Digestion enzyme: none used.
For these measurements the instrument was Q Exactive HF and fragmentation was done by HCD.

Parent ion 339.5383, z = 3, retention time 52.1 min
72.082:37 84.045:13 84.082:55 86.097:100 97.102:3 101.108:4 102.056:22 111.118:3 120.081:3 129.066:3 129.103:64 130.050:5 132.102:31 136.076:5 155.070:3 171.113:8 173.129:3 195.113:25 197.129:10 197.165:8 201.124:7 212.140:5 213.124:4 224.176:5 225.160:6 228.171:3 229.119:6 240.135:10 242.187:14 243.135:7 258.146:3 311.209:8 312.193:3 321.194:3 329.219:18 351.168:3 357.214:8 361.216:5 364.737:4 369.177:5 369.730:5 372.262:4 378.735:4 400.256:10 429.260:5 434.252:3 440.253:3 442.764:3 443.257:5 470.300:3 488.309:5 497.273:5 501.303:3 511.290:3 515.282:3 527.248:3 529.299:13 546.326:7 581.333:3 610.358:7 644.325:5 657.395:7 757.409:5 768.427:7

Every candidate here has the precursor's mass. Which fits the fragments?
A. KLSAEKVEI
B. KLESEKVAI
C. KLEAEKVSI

(A)
Matched b and y fragment ions: 9 for A, 3 for B and 3 for C.

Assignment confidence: 99%
Peak labels:
86.097	imm L/I
84.082	imm K-NH3
72.082	imm V
132.102	y1
102.056	imm E
329.219	b3
242.187	b2
529.299	b5
84.045	imm E-H2O
240.135	int(EK-H2O)
400.256	b4
357.214	int(EKV)
311.209	b3-H2O
657.395	b6
201.124	int(LS)
243.135	y2-H2O
229.119	int(VE)
225.160	b2-NH3
369.730	b7-H2O 2+
488.309	y4
224.176	b2-H2O
443.257	b8 2+
757.409	y7-H2O
101.108	a1
372.262	a4
378.735	b7 2+
258.146	int(EK)
173.129	int(LS-CO)
470.300	y4-H2O
511.290	b5-H2O
228.171	int(KV)
312.193	b3-NH3
501.303	a5
434.252	b8-H2O 2+